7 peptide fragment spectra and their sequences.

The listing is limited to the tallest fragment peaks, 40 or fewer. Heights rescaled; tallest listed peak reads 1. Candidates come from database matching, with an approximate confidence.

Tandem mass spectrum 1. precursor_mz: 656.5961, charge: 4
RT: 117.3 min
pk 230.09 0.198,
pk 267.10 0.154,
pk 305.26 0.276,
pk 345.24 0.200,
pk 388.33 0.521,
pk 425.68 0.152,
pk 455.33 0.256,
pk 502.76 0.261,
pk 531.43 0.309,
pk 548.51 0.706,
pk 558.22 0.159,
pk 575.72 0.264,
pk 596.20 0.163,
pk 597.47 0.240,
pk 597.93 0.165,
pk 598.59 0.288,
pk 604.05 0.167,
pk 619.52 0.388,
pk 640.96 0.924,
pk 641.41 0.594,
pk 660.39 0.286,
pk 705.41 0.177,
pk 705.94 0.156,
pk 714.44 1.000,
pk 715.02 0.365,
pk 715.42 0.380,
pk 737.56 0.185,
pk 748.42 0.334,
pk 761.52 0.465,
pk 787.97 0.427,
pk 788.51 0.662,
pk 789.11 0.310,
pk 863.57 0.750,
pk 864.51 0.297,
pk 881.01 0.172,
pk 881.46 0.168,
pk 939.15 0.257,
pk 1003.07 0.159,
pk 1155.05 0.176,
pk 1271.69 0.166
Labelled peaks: 531.43 -> y(4), 660.39 -> y(5) +E, 761.52 -> y(6) +T, 597.47 -> y(7)^2+ +K(+304.21), 640.96 -> y(8)^2+ +S, 714.44 -> y(9)^2+ +F, 787.97 -> y(10)^2+ +F, 881.01 -> y(11)^2+ +W, 1003.07 -> y(13)^2+ +ED, 548.51 -> b(2) +K(+304.21)D, 619.52 -> b(3) +A, 748.42 -> b(4) +E, 863.57 -> b(5) +D, 864.51 -> b(5) isotope
Suggested sequence: K(+304.21)DAEDWFFSK(+304.21)TEELNR, probability 99%
Mass error: -0.8 ppm; Explained intensity: 49%; Bonds covered: 11 of 15; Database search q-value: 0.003

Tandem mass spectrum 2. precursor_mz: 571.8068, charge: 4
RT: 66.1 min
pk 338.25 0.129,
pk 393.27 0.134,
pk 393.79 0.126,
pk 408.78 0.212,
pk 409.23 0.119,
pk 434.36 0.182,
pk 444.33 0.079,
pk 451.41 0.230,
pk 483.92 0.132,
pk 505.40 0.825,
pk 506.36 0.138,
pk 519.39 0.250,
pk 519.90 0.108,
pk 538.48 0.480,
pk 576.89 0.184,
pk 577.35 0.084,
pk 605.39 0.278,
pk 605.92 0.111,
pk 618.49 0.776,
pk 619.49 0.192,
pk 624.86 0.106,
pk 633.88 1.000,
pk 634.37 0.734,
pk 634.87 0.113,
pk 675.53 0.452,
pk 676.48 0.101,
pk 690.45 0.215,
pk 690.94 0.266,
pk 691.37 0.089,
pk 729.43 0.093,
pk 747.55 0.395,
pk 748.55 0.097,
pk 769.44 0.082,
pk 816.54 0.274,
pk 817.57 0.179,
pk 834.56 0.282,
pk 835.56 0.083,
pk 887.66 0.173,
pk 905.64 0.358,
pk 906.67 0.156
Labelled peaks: 451.41 -> y(1) +K(+304.21), 538.48 -> y(2) +S, 675.53 -> y(3) +H, 483.92 -> y(5)^2+ +YQ, 519.39 -> y(6)^2+ +A, 576.89 -> y(7)^2+ +N(+0.98), 605.39 -> y(8)^2+ +G, 633.88 -> y(9)^2+ +G, 690.45 -> y(10)^2+ +I, 769.44 -> y(12)^2+ +SA, 434.36 -> b(1) +(+304.21)-E, 505.40 -> b(2) +A, 618.49 -> b(3) +I, 747.55 -> b(4) +E, 834.56 -> b(5) +S, 905.64 -> b(6) +A, 816.54 -> b(5)-H2O, 444.33 -> b(6)-H2O^2+, 506.36 -> b(2) isotope, 619.49 -> b(3) isotope, 676.48 -> y(3) isotope, 748.55 -> b(4) isotope, 817.57 -> b(5)-H2O isotope, 835.56 -> b(5) isotope, 906.67 -> b(6) isotope
Suggested sequence: (+304.21)-EAIESAIGGN(+0.98)AYQHSK(+304.21), probability 95%
Mass error: -0.5 ppm; Explained intensity: 74%; Bonds covered: 14 of 15; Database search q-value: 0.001

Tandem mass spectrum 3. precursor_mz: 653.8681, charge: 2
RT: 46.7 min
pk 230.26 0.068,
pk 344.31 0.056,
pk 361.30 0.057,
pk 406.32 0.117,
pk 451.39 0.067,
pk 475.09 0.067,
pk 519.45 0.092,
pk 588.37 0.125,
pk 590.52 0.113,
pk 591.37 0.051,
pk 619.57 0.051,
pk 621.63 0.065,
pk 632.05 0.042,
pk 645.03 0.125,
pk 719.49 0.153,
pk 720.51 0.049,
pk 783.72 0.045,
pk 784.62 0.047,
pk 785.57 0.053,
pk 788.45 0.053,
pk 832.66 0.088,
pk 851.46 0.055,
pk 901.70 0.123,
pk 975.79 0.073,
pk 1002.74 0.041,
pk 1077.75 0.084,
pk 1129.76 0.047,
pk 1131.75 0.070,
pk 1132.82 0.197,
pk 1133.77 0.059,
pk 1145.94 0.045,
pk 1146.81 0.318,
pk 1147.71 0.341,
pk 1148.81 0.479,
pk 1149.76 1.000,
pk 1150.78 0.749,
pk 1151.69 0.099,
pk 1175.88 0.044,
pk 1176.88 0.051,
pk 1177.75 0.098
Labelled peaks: 361.30 -> y(3) +AN(+0.98)R, 588.37 -> y(5) +IN, 788.45 -> y(7) +AE, 901.70 -> y(8) +L, 451.39 -> y(8)^2+, 406.32 -> b(1) +(+304.21)-T, 519.45 -> b(2) +L, 590.52 -> b(3) +A, 719.49 -> b(4) +E, 832.66 -> b(5) +I, 1132.82 -> b(8) +NAN(+0.98), 344.31 -> y(3)-NH3, 645.03 -> parent-H2O^2+, 591.37 -> b(3) isotope, 720.51 -> b(4) isotope, 1133.77 -> b(8) isotope
Suggested sequence: (+304.21)-TLAEINAN(+0.98)R, probability 95%
Mass error: +0.3 ppm; Explained intensity: 27%; Bonds covered: 7 of 8; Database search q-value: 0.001

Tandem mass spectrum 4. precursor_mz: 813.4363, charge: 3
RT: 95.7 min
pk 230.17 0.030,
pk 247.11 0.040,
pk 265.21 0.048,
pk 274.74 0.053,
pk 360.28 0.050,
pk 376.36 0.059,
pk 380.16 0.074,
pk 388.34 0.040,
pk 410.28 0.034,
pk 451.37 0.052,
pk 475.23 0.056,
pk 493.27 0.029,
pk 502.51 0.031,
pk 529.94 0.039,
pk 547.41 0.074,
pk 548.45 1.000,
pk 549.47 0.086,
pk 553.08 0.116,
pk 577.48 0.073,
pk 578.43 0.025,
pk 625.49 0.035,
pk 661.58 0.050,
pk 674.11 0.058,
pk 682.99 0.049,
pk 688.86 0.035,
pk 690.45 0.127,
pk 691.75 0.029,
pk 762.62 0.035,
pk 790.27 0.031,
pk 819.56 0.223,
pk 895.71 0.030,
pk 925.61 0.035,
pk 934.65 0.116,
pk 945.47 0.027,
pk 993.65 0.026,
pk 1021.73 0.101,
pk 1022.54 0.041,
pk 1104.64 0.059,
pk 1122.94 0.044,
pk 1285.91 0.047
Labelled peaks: 451.37 -> y(1) +K(+304.21), 548.45 -> y(2) +P, 274.74 -> y(2)^2+, 661.58 -> y(3) +I, 762.62 -> y(4) +T, 925.61 -> y(5) +Y, 376.36 -> b(1) +(+304.21)-A, 690.45 -> b(4) +SNL, 819.56 -> b(5) +E, 1021.73 -> y(6)-NH3, 1104.64 -> b(8)-NH3, 1022.54 -> y(6)-NH3 isotope
Suggested sequence: (+304.21)-ASNLENSTYDLYTIPK(+304.21) as its M+1 isotope, probability 90%
Explained intensity: 57%; Bonds covered: 8 of 15

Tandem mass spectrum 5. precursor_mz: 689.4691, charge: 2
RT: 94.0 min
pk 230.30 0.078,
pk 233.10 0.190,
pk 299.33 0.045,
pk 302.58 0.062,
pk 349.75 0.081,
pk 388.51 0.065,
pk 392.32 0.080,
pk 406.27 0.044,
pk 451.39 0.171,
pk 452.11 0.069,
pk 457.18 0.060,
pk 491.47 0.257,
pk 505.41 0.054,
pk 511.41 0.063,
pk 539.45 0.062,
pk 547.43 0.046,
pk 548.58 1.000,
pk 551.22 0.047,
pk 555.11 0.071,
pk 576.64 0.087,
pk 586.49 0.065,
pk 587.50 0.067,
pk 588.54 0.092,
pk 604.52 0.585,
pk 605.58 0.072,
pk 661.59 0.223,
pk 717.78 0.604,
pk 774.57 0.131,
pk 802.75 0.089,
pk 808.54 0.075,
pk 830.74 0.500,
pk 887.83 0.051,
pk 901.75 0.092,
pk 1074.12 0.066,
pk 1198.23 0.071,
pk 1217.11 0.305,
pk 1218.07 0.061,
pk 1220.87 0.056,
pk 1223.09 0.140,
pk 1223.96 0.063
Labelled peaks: 451.39 -> y(1) +K(+304.21), 548.58 -> y(2) +P, 661.59 -> y(3) +L, 774.57 -> y(4) +L, 887.83 -> y(5) +I, 392.32 -> b(1) +(+304.21)-S, 491.47 -> b(2) +V, 604.52 -> b(3) +I, 717.78 -> b(4) +L, 830.74 -> b(5) +L, 586.49 -> b(3)-H2O, 587.50 -> b(3)-NH3, 576.64 -> a(3), 802.75 -> a(5), 605.58 -> b(3) isotope
Suggested sequence: (+304.21)-SVILLPK(+304.21), probability 99%
Mass error: -1.1 ppm; Explained intensity: 66%; Bonds covered: 6 of 6; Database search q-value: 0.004

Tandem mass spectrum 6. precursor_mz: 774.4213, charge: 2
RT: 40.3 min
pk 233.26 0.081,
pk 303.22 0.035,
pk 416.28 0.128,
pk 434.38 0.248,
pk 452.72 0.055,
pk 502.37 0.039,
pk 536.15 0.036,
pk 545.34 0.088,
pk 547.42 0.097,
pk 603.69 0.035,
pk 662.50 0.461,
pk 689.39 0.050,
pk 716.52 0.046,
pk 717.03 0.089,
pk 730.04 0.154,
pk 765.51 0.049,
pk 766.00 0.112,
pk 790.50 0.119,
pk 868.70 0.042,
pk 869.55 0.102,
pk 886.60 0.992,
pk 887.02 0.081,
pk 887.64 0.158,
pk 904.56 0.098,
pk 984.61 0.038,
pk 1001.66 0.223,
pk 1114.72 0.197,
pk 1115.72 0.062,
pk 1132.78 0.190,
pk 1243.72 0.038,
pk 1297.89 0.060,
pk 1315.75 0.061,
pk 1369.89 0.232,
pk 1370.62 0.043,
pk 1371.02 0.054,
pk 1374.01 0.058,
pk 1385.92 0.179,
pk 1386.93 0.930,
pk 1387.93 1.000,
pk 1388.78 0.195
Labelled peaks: 303.22 -> y(2) +QR, 416.28 -> y(3) +I, 545.34 -> y(4) +E, 886.60 -> y(7) +QNV, 1001.66 -> y(8) +N(+0.98), 1114.72 -> y(9) +I, 434.38 -> b(1) +(+304.21)-E, 547.42 -> b(2) +I, 662.50 -> b(3) +N(+0.98), 790.50 -> b(4) +Q, 904.56 -> b(5) +N, 1132.78 -> b(7) +VE, 1374.01 -> b(9) +IQ, 868.70 -> y(7)-H2O, 869.55 -> y(7)-NH3, 984.61 -> y(8)-NH3, 765.51 -> parent-H2O^2+
Suggested sequence: (+304.21)-EIN(+0.98)QNVEIQR, probability 99%
Mass error: +0.3 ppm; Explained intensity: 45%; Bonds covered: 9 of 9; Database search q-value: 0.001

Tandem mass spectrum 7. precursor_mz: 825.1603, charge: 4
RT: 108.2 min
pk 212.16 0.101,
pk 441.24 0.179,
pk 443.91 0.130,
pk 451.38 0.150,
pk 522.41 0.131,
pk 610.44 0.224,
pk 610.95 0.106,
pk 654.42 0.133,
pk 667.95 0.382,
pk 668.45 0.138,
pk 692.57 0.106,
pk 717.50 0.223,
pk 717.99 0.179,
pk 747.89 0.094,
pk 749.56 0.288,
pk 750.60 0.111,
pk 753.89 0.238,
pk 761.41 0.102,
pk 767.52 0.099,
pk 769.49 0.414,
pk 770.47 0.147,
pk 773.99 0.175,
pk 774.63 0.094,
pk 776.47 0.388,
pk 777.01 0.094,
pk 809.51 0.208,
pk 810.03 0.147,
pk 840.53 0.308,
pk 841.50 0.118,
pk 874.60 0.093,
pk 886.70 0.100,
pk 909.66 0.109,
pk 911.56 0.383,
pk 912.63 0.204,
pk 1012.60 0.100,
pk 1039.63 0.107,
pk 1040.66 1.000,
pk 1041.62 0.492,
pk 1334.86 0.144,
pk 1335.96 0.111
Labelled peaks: 451.38 -> y(1) +K(+304.21), 522.41 -> y(2) +A, 692.57 -> y(4) +GL, 749.56 -> y(5) +G, 886.70 -> y(6) +H, 443.91 -> y(6)^2+, 610.44 -> y(9)^2+ +GFE, 1334.86 -> y(10) +N(+0.98), 667.95 -> y(10)^2+, 717.50 -> y(11)^2+ +V, 773.99 -> y(12)^2+ +L, 809.51 -> y(13)^2+ +A, 909.66 -> y(15)^2+ +AE, 654.42 -> b(3) +(+304.21)-FSD, 769.49 -> b(4) +D, 840.53 -> b(5) +A, 911.56 -> b(6) +A, 776.47 -> b(12)^2+, 1012.60 -> a(7), 750.60 -> y(5) isotope, 770.47 -> b(4) isotope, 841.50 -> b(5) isotope, 912.63 -> b(6) isotope, 1335.96 -> y(10) isotope
Suggested sequence: (+304.21)-FSDDAAEPNNDAEALVN(+0.98)GFEHGGLAK(+304.21), probability 95%
Mass error: +1.2 ppm; Explained intensity: 59%; Bonds covered: 16 of 25; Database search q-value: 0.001

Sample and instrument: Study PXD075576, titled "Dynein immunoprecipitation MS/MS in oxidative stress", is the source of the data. The sample under study is from Homo sapiens. Dynein immunoprecipitation; on-bead reduction, alkylation, trypsin digestion; TMTpro 18plex labelling, pooled, high-pH reverse-phase fractionation; nanoLC C18 on Orbitrap Eclipse with FAIMS (three compensation voltages), real-time search SPS-MS3 reporter quantification. Digestion protease: trypsin. Acquisition details: instrument Orbitrap Eclipse, fragmentation HCD. Fragments were measured at unit resolution, so match them within 0.5 m/z.